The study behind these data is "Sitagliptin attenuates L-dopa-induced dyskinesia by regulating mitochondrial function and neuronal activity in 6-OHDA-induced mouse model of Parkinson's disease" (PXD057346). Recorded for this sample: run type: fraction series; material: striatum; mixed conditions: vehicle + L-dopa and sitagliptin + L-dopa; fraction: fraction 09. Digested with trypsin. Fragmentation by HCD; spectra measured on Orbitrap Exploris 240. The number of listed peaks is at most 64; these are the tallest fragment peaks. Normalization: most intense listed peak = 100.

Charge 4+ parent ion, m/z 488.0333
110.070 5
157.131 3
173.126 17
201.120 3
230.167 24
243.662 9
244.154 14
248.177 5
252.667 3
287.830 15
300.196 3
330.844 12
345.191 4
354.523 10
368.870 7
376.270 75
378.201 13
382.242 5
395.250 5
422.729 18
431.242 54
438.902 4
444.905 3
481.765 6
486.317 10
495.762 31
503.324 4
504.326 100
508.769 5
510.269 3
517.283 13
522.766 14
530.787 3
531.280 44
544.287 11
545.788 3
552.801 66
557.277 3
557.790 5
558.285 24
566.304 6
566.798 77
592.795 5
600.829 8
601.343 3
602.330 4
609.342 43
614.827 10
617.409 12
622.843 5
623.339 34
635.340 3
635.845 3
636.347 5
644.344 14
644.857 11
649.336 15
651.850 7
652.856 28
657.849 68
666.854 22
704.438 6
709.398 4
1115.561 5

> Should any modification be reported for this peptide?
Yes, it bears a TMT 6/10/11-plex tag on the N-terminus and a TMT 6/10/11-plex tag on K13.

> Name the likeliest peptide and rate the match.
#1 [TMT6plex]-GRRFDEAALSIQK[TMT6plex] | 0.99

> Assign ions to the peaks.
173.13 [internal LS-CO], 201.12 [internal LS], 230.17 [tag ion], 244.15 [y_2-NH3++], 252.67 [y_2++], 287.83 [b_5+++], 300.20 [b_3++], 330.84 [b_6+++], 354.52 [b_7+++], 376.27 [y_1+], 378.20 [b_8+++], 422.73 [b_5-NH3++], 431.24 [b_5++], 444.91 [b_10+++], 486.32 [y_2-H2O+], 495.76 [b_6++], 504.33 [y_2+], 522.77 [b_7-NH3++], 531.28 [b_7++], 557.79 [b_8-H2O++], 558.29 [b_8-NH3++], 566.80 [b_8++], 602.33 [y_9++], 614.83 [b_9-NH3++], 617.41 [y_3+], 623.34 [b_9++], 657.85 [b_10-H2O++], 666.85 [b_10++], 704.44 [y_4+], 1115.56 [b_8-NH3+]